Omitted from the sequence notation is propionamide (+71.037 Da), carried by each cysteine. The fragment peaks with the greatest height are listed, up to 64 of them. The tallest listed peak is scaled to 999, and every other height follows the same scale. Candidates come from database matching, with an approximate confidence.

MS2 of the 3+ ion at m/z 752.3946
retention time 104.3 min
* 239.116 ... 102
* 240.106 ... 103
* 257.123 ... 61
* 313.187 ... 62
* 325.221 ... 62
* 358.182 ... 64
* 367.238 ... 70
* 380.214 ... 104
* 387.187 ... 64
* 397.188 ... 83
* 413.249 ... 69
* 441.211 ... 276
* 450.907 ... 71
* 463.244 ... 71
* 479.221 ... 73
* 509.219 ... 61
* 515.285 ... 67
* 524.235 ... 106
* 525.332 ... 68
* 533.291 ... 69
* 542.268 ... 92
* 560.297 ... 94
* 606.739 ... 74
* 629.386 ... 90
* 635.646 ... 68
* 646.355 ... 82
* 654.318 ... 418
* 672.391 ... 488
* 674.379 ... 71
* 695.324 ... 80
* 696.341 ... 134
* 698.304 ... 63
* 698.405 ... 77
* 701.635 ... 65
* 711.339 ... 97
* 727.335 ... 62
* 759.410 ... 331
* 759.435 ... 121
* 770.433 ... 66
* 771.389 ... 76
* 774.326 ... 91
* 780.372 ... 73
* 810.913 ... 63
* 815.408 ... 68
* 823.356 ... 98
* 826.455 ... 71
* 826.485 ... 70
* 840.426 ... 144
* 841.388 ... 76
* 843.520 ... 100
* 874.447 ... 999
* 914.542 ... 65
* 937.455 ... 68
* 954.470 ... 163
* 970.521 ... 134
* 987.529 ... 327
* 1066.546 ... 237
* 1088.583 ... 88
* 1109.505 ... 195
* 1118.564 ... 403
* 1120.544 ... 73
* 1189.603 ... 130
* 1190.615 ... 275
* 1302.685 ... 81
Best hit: (ac)-AQQANVGELLAMLDSPMLGVR (prob. 99%)
Modifications: acetylation on the N-terminus
Monoisotopic mass: 2254.1450 Da
Mass error: +7.5 ppm
Backbone bonds with an ion: 10 of 20
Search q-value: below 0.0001
Protein: Hamartin (TSC1, Q92574)
Protein positions: 2-22
Organism: Homo sapiens
Observed mass: 2254.162 Da
Order not shown by the fragments: A1-A4, N5-V6, E8-L9, P16-R21
Identified fragments:
257.123 → int(QQ)
380.214 → y(7) 2+
441.211 → b(4)
654.318 → b(6)
672.391 → y(6)
711.339 → b(7)
759.410 → y(7)
823.356 → b(8)-NH3
874.447 → y(8)
987.529 → y(9)
1066.546 → b(10)
1118.564 → y(10)
1120.544 → b(11)-NH3
1189.603 → y(11)
1302.685 → y(12)

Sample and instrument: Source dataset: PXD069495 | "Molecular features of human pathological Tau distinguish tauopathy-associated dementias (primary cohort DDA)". Organism of origin: Homo sapiens. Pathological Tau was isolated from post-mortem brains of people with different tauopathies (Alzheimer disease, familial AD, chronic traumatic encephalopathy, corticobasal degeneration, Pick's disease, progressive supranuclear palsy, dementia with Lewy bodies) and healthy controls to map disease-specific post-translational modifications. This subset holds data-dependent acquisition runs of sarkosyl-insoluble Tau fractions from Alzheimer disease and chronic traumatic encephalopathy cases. Experimental condition: material: cerebral cortex; clinical group: Alzheimer disease; extract: sarkosyl-insoluble fraction. enzyme=trypsin. Instrument = timsTOF Pro.